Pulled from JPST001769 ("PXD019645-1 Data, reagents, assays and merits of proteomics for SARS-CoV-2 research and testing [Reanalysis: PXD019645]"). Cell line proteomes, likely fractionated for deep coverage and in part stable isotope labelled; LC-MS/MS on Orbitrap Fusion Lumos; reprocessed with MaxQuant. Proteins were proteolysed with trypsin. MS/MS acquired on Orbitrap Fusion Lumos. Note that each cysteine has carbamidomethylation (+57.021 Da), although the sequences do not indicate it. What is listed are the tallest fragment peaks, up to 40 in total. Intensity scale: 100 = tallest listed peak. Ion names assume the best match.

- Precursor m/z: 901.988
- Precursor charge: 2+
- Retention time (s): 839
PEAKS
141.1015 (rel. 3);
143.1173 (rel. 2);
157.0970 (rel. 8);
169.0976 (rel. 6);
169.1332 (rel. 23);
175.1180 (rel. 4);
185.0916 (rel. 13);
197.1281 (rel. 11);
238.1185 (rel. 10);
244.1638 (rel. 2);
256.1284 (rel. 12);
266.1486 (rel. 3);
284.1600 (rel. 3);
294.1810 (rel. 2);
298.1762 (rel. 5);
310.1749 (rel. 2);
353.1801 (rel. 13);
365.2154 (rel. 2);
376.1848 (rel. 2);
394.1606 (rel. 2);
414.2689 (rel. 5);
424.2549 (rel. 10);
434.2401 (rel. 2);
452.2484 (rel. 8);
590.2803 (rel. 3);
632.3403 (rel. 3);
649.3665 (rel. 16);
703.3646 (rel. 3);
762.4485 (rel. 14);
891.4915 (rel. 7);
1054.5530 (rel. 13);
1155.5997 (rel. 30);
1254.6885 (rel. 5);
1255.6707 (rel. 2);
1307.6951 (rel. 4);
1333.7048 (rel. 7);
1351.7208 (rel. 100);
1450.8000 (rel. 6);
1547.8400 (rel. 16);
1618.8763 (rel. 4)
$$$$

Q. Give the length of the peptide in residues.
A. The peptide is 16 residues long.

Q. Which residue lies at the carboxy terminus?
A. R = arginine.

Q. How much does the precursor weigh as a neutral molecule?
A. (m/z − 1.00728) × 2 = 1801.961 Da.

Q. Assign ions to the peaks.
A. y1 (175.1180) | y5 (649.3665) | y6 (762.4485) | y7 (891.4915) | y8 (1054.5530) | y9 (1155.5997) | y11 (1351.7208) | y12 (1450.8000) | y13 (1547.8400) | y14 (1618.8763) | b2 (185.0916) | b3 (256.1284) | b4 (353.1801) | b5 (452.2484) | y5-NH3 (632.3403) | y11-H2O (1333.7048) | b3-H2O (238.1185) | b5-H2O (434.2401) | a2 (157.0970) | a5 (424.2549) | internal PA-CO (141.1015) | internal PA (169.0976) | internal PV-CO (169.1332) | internal PV (197.1281) | internal PAP (266.1486) | internal PVP (294.1810) | internal PVT (298.1762) | internal PAPV (365.2154) | internal TYE (394.1606) | internal PVTYE (590.2803) | internal PVTYEL (703.3646)

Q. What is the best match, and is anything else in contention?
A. SPAPVPVTYELPTLYR
Probability: 0.99
Other possibilities: none

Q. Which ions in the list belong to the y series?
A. y1, y5, y6, y7, y8, y9, y11, y12, y13 and y14.

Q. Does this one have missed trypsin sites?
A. Zero.

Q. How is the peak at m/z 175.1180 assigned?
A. mz=175.1180; ion=y1; description=the last residue (R), charge 1+